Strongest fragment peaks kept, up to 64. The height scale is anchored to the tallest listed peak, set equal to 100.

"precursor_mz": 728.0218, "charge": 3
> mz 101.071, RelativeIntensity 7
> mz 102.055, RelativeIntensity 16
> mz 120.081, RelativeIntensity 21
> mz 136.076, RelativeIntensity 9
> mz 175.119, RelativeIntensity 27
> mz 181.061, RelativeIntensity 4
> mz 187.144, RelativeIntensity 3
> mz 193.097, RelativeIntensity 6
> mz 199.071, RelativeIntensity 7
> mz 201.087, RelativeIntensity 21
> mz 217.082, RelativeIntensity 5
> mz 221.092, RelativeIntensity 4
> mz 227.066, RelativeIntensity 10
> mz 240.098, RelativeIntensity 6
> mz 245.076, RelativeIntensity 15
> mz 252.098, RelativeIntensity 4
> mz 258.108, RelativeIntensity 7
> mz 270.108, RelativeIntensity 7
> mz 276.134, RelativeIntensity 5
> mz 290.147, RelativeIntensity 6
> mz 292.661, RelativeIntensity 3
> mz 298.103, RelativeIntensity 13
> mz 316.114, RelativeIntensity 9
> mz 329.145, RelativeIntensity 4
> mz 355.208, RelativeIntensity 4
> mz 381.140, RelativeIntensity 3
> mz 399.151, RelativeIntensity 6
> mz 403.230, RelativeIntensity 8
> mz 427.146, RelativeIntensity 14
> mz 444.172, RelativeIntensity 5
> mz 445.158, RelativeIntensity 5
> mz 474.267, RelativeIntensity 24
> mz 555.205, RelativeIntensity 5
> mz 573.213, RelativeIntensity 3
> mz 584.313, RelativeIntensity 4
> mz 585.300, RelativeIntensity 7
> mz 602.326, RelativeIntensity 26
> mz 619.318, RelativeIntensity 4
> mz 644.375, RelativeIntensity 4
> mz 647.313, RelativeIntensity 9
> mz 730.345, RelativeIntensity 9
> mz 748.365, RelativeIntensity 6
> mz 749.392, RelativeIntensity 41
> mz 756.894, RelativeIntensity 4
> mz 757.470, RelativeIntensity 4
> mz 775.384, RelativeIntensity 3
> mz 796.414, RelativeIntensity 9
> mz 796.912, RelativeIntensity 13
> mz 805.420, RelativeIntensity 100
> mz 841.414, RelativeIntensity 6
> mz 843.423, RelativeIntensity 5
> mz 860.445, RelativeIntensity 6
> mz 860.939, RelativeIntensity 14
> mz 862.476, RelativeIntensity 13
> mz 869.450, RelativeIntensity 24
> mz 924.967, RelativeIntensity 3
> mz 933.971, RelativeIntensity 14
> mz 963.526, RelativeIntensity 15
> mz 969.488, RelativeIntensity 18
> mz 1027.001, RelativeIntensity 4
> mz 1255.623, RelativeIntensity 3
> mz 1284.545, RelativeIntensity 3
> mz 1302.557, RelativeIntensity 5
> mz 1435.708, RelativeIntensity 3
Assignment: Q[Deamidated]DAEQPTRYETLFQALDR
Probability: 0.99
Other possibilities: none
Modified residues: deamidation on Q1; Chemical formula: C94H144N26O34; Explained intensity: 88%; Bond coverage: 15 of 17; Protein match: Mitochondrial adenyl nucleotide antiporter SLC25A24 (SLC25A24, Q6NUK1); Residues: 16-33; Neutral mass: 2181.044 Da; Residues whose order the peaks leave open: T7-R8, Y9-E10
Matched peaks:
mz,ion
101.071,Q immonium
102.055,a1
120.081,F immonium
136.076,Y immonium
175.119,y1
201.087,internal-AE
217.082,a2
227.066,b2-18
240.098,internal-EQ-18
245.076,b2
258.108,internal-EQ
276.134,internal-FQ
290.147,y2
292.661,y5-18^2
298.103,b3-18
316.114,b3
329.145,internal-AEQ
355.208,internal-PTR
403.230,y3
427.146,b4-18
444.172,internal-DAEQ
445.158,b4
474.267,y4
555.205,b5-18
573.213,b5
584.313,y5-18
585.300,y5-17
602.326,y5
619.318,y10-18^2
647.313,internal-PTRYE
748.365,internal-PTRYET
749.392,y6
756.894,y12^2
796.414,y13-18^2
796.912,y13-17^2
805.420,y13^2
860.445,y14-18^2
860.939,y14-17^2
862.476,y7
869.450,y14^2
924.967,y15-18^2
933.971,y15^2
963.526,y8
969.488,y16^2
1027.001,y17^2
1255.623,y10
1302.557,b11-18

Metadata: Organism of origin: Homo sapiens. Sample conditions: material: cell line; strain: SNU119. Fragmentation type: HCD.